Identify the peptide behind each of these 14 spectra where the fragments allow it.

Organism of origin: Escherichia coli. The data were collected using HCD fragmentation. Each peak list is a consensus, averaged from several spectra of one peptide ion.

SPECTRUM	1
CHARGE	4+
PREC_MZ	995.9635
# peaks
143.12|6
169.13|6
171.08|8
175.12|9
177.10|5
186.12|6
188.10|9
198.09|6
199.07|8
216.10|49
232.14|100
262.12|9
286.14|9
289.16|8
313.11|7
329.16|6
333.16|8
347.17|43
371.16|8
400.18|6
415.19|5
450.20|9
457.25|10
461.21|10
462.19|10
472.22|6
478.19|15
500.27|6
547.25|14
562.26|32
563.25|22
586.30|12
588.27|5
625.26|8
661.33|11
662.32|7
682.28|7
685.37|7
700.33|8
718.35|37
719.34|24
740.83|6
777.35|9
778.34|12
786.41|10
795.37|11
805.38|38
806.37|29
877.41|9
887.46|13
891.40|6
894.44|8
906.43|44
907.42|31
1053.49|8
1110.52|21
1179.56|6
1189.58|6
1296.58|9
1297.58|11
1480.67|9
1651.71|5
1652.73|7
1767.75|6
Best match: NTDFFGLVDGLNFAVQYQGKN[Deamidated]GNPSGEGFTSGVTNN[Deamidated]GR
Assignment confidence: 55%
Runners-up: NTDFFGLVDGLN[Deamidated]FAVQYQGKNGNPSGEGFTSGVTNN[Deamidated]GR (20%); NTDFFGLVDGLNFAVQYQGKNGN[Deamidated]PSGEGFTSGVTNN[Deamidated]GR (15%)
The fragments leave the site open.
What each peak is for the leading candidate:
  175.12 y1 +R
  232.14 y2 +G
  347.17 y3 +N[Deamidated]
  461.21 y4 +N
  562.26 y5 +T
  661.33 y6 +V
  718.35 y7 +G
  805.38 y8 +S
  906.43 y9 +T
  1053.49 y10 +F
  1110.52 y11 +G
  1296.58 y13 +GE
  1480.67 y15 +PS
  740.83 y15++
  216.10 b2 +NT
  478.19 b4 +DF
  625.26 b5 +F
  682.28 b6 +G
  795.37 b7 +L
  894.44 b8 +V
  1179.56 b11 +DGL
  329.16 y3-H2O
  700.33 y7-H2O
  547.25 y11-NH3++
  198.09 b2-H2O
  199.07 b2-NH3
  313.11 b3-H2O
  777.35 b7-H2O
  778.34 b7-NH3
  877.41 b8-NH3
  188.10 a2
  450.20 a4
  186.12 internal GK
  262.12 internal NF
  286.14 internal DGL
  333.16 internal NFA
  371.16 internal PSGE
  400.18 internal DGLN
  415.19 internal KN[Deamidated]GN
  662.32 y6 M+1
  719.34 y7 M+1
  806.37 y8 M+1
  907.42 y9 M+1
  1297.58 y13 M+1

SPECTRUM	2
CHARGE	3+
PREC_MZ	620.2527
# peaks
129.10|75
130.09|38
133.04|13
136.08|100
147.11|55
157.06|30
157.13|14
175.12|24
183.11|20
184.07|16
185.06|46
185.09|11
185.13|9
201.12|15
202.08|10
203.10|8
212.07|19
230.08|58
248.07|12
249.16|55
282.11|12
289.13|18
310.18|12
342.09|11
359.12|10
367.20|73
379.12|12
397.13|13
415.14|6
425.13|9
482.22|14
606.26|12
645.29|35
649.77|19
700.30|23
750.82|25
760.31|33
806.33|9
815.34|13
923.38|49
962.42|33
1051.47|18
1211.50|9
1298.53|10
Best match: NN[Deamidated]ETTSC[Carbamidomethyl]KYDYDGYK
Assignment confidence: 60%
Runners-up: N[Deamidated]NETTSC[Carbamidomethyl]KYDYDGYK (40%)
The fragments leave the site open.
What each peak is for the leading candidate:
  147.11 y1 +K
  310.18 y2 +Y
  367.20 y3 +G
  482.22 y4 +D
  645.29 y5 +Y
  760.31 y6 +D
  923.38 y7 +Y
  1051.47 y8 +K
  1211.50 y9 +C[Carbamidomethyl]
  606.26 y9++
  1298.53 y10 +S
  649.77 y10++
  700.30 y11++ +T
  750.82 y12++ +T
  815.34 y13++ +E
  230.08 b2 +NN[Deamidated]
  359.12 b3 +E
  129.10 y1-H2O
  130.09 y1-NH3
  806.33 y13-H2O++
  212.07 b2-H2O
  342.09 b3-NH3
  202.08 a2
  185.09 internal TT-H2O
  203.10 internal TT
  248.07 internal SC[Carbamidomethyl]
  289.13 internal C[Carbamidomethyl]K
  133.04 imm(C(cam))
  136.08 imm(Y)

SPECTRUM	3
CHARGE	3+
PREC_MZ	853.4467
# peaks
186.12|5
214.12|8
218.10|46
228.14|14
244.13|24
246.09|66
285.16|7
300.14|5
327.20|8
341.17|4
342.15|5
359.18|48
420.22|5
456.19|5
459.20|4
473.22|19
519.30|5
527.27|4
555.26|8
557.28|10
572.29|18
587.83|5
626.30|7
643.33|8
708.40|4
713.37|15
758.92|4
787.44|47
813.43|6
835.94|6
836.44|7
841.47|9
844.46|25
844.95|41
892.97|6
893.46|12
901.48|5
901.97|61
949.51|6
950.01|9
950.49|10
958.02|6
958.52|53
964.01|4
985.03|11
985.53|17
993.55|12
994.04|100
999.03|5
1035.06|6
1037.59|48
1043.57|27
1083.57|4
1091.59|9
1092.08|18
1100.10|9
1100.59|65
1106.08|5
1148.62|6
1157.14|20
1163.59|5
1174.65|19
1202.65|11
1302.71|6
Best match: NMINVALNN[Deamidated]GTLQHPVKGVHTGSR
Assignment confidence: 80%
Runners-up: NMINVALN[Deamidated]NGTLQHPVKGVHTGSR (15%)
The fragments leave the site open.
What each peak is for the leading candidate:
  420.22 y4
  557.28 y5 +H
  713.37 y7 +GV
  841.47 y8 +K
  1037.59 y10 +PV
  519.30 y10++
  1174.65 y11 +H
  587.83 y11++
  1302.71 y12 +Q
  708.40 y13++ +L
  758.92 y14++ +T
  787.44 y15++ +G
  844.95 y16++ +N[Deamidated]
  901.97 y17++ +N
  958.52 y18++ +L
  994.04 y19++ +A
  1043.57 y20++ +V
  1100.59 y21++ +N
  1157.14 y22++ +I
  246.09 b2 +NM
  359.18 b3 +I
  473.22 b4 +N
  572.29 b5 +V
  643.33 b6 +A
  835.94 y16-H2O++
  836.44 y16-NH3++
  892.97 y17-H2O++
  893.46 y17-NH3++
  949.51 y18-H2O++
  950.01 y18-NH3++
  985.03 y19-H2O++
  985.53 y19-NH3++
  1035.06 y20-NH3++
  1091.59 y21-H2O++
  1092.08 y21-NH3++
  1148.62 y22-NH3++
  341.17 b3-H2O
  342.15 b3-NH3
  456.19 b4-NH3
  555.26 b5-NH3
  626.30 b6-NH3
  218.10 a2
  186.12 internal KG
  214.12 internal NV
  228.14 internal IN
  285.16 internal NVA
  327.20 internal INV

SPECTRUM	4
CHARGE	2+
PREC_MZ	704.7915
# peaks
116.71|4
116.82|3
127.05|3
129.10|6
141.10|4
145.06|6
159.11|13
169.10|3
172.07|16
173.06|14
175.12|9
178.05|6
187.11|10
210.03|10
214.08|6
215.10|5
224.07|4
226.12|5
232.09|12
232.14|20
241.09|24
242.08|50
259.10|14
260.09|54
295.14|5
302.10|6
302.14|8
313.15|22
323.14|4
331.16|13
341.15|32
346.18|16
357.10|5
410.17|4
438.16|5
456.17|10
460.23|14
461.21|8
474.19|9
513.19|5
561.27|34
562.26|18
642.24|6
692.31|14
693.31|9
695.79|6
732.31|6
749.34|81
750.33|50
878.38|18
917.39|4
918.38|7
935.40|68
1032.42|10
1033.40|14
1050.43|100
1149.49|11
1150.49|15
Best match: N[Deamidated]GSVDGEGMTNNGR
Assignment confidence: 99%
What each peak is:
  175.12 y1 +R
  232.14 y2 +G
  346.18 y3 +N
  460.23 y4 +N
  561.27 y5 +T
  692.31 y6 +M
  749.34 y7 +G
  878.38 y8 +E
  935.40 y9 +G
  1050.43 y10 +D
  1149.49 y11 +V
  173.06 b2 +N[Deamidated]G
  260.09 b3 +S
  474.19 b5 +VD
  732.31 y7-NH3
  917.39 y9-H2O
  918.38 y9-NH3
  1032.42 y10-H2O
  1033.40 y10-NH3
  242.08 b3-H2O
  341.15 b4-H2O
  456.17 b5-H2O
  513.19 b6-H2O
  642.24 b7-H2O
  145.06 a2
  232.09 a3
  695.79 p-H2O++
  159.11 internal SV-CO
  169.10 internal SV-H2O
  172.07 internal NG
  187.11 internal SV
  215.10 internal VD
  302.10 internal DGE
  302.14 internal SVD
  693.31 y6 M+1
  750.33 y7 M+1
  1150.49 y11 M+1

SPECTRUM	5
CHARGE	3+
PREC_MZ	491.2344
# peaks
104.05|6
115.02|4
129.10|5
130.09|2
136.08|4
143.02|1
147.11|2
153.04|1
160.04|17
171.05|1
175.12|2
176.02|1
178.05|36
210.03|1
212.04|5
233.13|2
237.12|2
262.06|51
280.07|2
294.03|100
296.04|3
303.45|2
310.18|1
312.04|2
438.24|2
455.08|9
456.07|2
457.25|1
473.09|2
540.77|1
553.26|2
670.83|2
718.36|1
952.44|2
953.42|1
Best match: MPYKGDNIN[Deamidated]GAYK
Assignment confidence: 90%
What each peak is:
  147.11 y1 +K
  310.18 y2 +Y
  438.24 y4 +GA
  553.26 y5 +N[Deamidated]
  952.44 y9
  540.77 y10++ +K
  670.83 y12++ +PY
  129.10 y1-H2O
  130.09 y1-NH3
  104.05 imm(M)
  136.08 imm(Y)

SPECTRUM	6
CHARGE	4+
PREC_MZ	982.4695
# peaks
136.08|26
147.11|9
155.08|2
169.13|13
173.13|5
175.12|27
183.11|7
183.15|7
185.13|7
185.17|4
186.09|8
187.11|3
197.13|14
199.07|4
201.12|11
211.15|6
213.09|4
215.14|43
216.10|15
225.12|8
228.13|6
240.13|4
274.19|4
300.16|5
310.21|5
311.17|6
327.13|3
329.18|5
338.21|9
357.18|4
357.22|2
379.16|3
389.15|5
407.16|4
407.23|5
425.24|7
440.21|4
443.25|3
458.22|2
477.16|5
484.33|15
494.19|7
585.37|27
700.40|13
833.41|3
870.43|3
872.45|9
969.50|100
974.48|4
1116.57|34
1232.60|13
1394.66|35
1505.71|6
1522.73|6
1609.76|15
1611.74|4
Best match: M[Oxidation]VDDEELLELVEM[Oxidation]EVRELLSQYDFPGDDTPIVR
Assignment confidence: 90%
What each peak is:
  175.12 y1 +R
  274.19 y2 +V
  484.33 y4 +PI
  585.37 y5 +T
  700.40 y6 +D
  872.45 y8 +GD
  969.50 y9 +P
  1116.57 y10 +F
  1394.66 y12 +YD
  1522.73 y13 +Q
  1609.76 y14 +S
  477.16 b4
  1505.71 y13-NH3
  183.11 b2-CH4SO
  155.08 internal PG
  173.13 internal LS-CO
  183.15 internal PI-CO
  201.12 internal LS
  211.15 internal PI
  216.10 internal SQ
  310.21 internal PIV
  311.17 internal LSQ-H2O
  329.18 internal LSQ
  379.16 internal SQY
  407.16 internal QYD
  443.25 internal ELLS
  494.19 internal SQYD
  136.08 imm(Y)

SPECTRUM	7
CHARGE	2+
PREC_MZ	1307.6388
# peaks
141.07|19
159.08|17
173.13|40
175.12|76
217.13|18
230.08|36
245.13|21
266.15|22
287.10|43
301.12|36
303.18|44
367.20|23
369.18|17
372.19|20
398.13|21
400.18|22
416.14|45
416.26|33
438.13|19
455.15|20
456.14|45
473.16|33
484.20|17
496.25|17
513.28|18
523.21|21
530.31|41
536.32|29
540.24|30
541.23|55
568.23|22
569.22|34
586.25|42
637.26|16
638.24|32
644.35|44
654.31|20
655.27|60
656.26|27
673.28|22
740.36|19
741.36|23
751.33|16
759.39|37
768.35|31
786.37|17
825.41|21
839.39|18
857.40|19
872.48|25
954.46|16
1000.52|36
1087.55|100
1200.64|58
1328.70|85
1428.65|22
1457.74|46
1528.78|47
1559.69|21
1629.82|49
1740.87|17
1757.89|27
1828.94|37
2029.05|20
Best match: N[Deamidated]ANDGISLAQTAEGALSEINNNLQR
Assignment confidence: 60%
Runners-up: NAN[Deamidated]DGISLAQTAEGALSEINNNLQR (35%)
The fragments leave the site open.
What each peak is for the leading candidate:
  175.12 y1 +R
  303.18 y2 +Q
  416.26 y3 +L
  530.31 y4 +N
  644.35 y5 +N
  1000.52 y8 +EIN
  1087.55 y9 +S
  1200.64 y10 +L
  1328.70 y12 +GA
  1457.74 y13 +E
  1528.78 y14 +A
  1629.82 y15 +T
  1757.89 y16 +Q
  1828.94 y17 +A
  2029.05 y19 +SL
  301.12 b3 +N[Deamidated]AN
  416.14 b4 +D
  473.16 b5 +G
  586.25 b6 +I
  673.28 b7 +S
  786.37 b8 +L
  857.40 b9 +A
  513.28 y4-NH3
  741.36 y6-NH3
  1740.87 y16-NH3
  398.13 b4-H2O
  456.14 b5-NH3
  568.23 b6-H2O
  569.22 b6-NH3
  655.27 b7-H2O
  656.26 b7-NH3
  768.35 b8-H2O
  839.39 b9-H2O
  159.08 a2
  230.08 internal ND
  287.10 internal NDG
  372.19 internal AQTA
  400.18 internal NDGI

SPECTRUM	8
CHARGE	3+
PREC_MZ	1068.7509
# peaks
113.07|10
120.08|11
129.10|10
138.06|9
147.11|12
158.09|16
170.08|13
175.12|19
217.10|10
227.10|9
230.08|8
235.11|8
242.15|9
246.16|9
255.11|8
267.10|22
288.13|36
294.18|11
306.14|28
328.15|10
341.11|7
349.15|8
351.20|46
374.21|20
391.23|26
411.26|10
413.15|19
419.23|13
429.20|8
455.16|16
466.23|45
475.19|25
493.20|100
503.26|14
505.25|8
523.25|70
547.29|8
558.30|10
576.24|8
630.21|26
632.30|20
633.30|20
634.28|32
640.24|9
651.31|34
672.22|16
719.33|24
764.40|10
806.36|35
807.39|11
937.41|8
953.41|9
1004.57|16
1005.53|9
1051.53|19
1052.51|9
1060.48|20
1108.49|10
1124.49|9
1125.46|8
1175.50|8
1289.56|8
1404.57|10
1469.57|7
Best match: NASNDGSEGMLGAGTGMDAN[Deamidated]GGN[Deamidated]GNM[Oxidation]SSEEQAR
Assignment confidence: 25%
Runners-up: NASN[Deamidated]DGSEGMLGAGTGMDANGGN[Deamidated]GNM[Oxidation]SSEEQAR (10%); NASN[Deamidated]DGSEGMLGAGTGMDAN[Deamidated]GGNGNM[Oxidation]SSEEQAR (10%); NASNDGSEGMLGAGTGMDANGGN[Deamidated]GN[Deamidated]M[Oxidation]SSEEQAR (10%)
The fragments leave the site open.
What each peak is for the leading candidate:
  175.12 y1 +R
  246.16 y2 +A
  374.21 y3 +Q
  503.26 y4 +E
  632.30 y5 +E
  719.33 y6 +S
  806.36 y7 +S
  953.41 y8 +M[Oxidation]
  1124.49 y10 +GN
  1060.48 y10-CH4SO
  1175.50 y11-CH4SO
  640.24 y12-NH3++
  1404.57 y14-CH4SO
  255.11 b3-H2O
  158.09 a2

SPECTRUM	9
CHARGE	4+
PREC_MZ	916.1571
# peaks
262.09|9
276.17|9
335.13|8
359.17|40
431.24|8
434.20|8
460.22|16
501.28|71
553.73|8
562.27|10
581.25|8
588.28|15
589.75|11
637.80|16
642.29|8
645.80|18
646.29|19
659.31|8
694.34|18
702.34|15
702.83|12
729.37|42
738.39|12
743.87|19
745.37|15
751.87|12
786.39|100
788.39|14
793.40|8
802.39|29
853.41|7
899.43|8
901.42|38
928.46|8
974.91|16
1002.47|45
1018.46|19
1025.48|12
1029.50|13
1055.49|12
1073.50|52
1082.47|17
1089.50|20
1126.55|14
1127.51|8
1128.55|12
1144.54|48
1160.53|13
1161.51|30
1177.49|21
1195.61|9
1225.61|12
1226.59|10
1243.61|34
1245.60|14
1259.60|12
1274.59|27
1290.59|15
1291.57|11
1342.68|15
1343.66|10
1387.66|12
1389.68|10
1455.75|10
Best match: N[Deamidated]YGVVYDVTSWTDVLPEFGGDTYGSDNFMQQR
Assignment confidence: 60%
What each peak is:
  431.24 y3 +QQR
  562.27 y4 +M
  1082.47 y9
  974.91 y17++

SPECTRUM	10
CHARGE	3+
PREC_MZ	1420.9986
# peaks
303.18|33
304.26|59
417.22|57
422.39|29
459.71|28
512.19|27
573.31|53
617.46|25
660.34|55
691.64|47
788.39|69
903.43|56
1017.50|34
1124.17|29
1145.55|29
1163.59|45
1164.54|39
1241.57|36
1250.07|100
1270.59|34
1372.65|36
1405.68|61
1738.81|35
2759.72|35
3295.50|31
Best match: NASLGEMITN[Deamidated]LSGMGVSVPN[Deamidated]GFATTADAFNQFLDQSGVNQR
Assignment confidence: 45%
Runners-up: N[Deamidated]ASLGEMITNLSGMGVSVPN[Deamidated]GFATTADAFNQFLDQSGVNQR (45%)
The fragments leave the site open.
What each peak is for the leading candidate:
  303.18 y2 +QR
  417.22 y3 +N
  573.31 y5 +GV
  660.34 y6 +S
  788.39 y7 +Q
  903.43 y8 +D
  1163.59 y10 +FL
  1405.68 y12 +NQ
  1738.81 y15 +DAF
  1250.07 y23++
  1145.55 b11
  1241.57 y23-NH3++

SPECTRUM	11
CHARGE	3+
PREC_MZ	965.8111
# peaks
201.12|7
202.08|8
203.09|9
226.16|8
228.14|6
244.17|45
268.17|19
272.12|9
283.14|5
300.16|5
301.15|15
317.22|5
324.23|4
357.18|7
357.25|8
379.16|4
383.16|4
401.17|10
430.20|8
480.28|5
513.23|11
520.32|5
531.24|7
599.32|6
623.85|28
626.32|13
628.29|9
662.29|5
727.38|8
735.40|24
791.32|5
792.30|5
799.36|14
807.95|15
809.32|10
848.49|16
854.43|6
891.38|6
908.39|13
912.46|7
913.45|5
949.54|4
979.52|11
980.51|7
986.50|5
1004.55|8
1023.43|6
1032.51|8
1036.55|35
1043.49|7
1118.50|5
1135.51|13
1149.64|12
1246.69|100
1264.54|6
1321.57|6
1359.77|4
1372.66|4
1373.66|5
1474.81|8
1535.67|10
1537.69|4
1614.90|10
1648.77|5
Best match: NSVETMM[Oxidation]VN[Deamidated]LEGVDIPLGMISQYLPK
Assignment confidence: 90%
Runners-up: NSVETM[Oxidation]MVN[Deamidated]LEGVDIPLGMISQYLPK (10%)
The fragments leave the site open.
What each peak is for the leading candidate:
  244.17 y2 +PK
  357.25 y3 +L
  520.32 y4 +Y
  735.40 y6 +SQ
  848.49 y7 +I
  979.52 y8 +M
  1036.55 y9 +G
  1149.64 y10 +L
  1246.69 y11 +P
  623.85 y11++
  1359.77 y12 +I
  1474.81 y13 +D
  202.08 b2 +NS
  301.15 b3 +V
  430.20 b4 +E
  531.24 b5 +T
  662.29 b6 +M
  809.32 b7 +M[Oxidation]
  908.39 b8 +V
  1023.43 b9 +N[Deamidated]
  226.16 y2-H2O
  283.14 b3-H2O
  513.23 b5-H2O
  791.32 b7-H2O
  792.30 b7-NH3
  1118.50 b10-H2O
  201.12 internal IS
  268.17 internal PLG
  272.12 internal GVD
  300.16 internal LEG
  324.23 internal IPL
  379.16 internal SQY
  401.17 internal EGVD
  599.32 internal PLGMIS

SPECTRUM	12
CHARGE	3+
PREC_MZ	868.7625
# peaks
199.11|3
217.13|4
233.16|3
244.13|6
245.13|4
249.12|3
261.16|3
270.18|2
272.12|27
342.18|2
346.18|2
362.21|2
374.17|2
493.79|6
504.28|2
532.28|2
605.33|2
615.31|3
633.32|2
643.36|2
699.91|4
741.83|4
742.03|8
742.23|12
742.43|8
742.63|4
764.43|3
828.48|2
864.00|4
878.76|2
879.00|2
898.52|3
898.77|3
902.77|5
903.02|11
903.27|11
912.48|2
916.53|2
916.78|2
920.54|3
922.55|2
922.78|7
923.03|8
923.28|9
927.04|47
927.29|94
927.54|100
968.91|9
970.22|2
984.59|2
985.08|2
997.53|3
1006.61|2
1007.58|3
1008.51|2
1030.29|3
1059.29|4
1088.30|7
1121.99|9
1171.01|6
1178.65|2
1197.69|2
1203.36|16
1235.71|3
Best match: NSN[Deamidated]FFGLVDGLNFAVQYLGKN[Deamidated]ER
Assignment confidence: 40%
Runners-up: N[Deamidated]SNFFGLVDGLNFAVQYLGKN[Deamidated]ER (15%)
The fragments leave the site open.
What each peak is for the leading candidate:
  1008.51 y8
  1178.65 y10 +AV
  912.48 y16++
  997.53 y18++ +GL

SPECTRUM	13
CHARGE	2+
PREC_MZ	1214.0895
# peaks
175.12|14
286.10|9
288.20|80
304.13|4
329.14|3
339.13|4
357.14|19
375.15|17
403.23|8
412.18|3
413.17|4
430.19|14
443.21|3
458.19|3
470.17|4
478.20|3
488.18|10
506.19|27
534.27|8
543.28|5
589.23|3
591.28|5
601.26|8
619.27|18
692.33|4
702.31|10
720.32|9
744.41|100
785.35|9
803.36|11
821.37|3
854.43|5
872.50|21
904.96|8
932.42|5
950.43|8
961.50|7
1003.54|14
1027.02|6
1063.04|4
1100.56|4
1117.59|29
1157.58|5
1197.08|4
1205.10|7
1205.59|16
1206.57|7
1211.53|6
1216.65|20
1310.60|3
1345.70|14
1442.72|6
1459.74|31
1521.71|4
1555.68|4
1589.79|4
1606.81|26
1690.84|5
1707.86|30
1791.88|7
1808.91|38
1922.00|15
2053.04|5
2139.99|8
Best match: N[Deamidated]STAMLTTFNEVNMKPIMDLR
Assignment confidence: 99%
What each peak is:
  175.12 y1 +R
  288.20 y2 +L
  403.23 y3 +D
  534.27 y4 +M
  744.41 y6 +PI
  872.50 y7 +K
  1003.54 y8 +M
  1117.59 y9 +N
  1216.65 y10 +V
  1345.70 y11 +E
  1459.74 y12 +N
  1606.81 y13 +F
  1707.86 y14 +T
  854.43 y14++
  1808.91 y15 +T
  904.96 y15++
  1922.00 y16 +L
  961.50 y16++
  2053.04 y17 +M
  1027.02 y17++
  375.15 b4
  506.19 b5 +M
  619.27 b6 +L
  720.32 b7 +T
  821.37 b8 +T
  1211.53 b11 +FNE
  1310.60 b12 +V
  1555.68 b14 +NM
  2139.99 b19
  1100.56 y9-NH3
  1442.72 y12-NH3
  1589.79 y13-NH3
  1690.84 y14-NH3
  1791.88 y15-NH3
  286.10 b3-H2O
  357.14 b4-H2O
  488.18 b5-H2O
  601.26 b6-H2O
  702.31 b7-H2O
  803.36 b8-H2O
  950.43 b9-H2O
  478.20 a5
  591.28 a6
  692.33 a7
  304.13 internal TAM

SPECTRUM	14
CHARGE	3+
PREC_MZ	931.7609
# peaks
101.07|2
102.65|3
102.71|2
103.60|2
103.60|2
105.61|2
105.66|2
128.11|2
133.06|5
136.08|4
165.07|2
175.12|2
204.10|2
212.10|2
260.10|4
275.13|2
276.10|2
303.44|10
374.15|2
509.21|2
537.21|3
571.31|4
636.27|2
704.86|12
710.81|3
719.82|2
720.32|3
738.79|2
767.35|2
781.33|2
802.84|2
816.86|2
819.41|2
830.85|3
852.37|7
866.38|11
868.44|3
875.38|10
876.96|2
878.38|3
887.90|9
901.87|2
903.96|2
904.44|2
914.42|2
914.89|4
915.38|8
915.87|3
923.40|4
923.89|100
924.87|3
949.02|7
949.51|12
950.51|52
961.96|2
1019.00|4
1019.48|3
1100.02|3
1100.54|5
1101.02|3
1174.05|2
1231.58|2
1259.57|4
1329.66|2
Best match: M[Oxidation]QGNFYN[Deamidated]DAVIDPYMLERAEIMR
Assignment confidence: 90%
What each peak is:
  175.12 y1 +R
  904.44 y7
  704.86 y11++
  868.44 y14++ +VID
  903.96 y15++ +A
  1019.00 y17++ +N[Deamidated]D
  1100.54 y18++ +Y
  1174.05 y19++ +F
  1259.57 y21++ +GN
  276.10 b2 +M[Oxidation]Q
  212.10 b2-CH4SO
  101.07 imm(Q)
  136.08 imm(Y)
  1019.48 y17++ M+1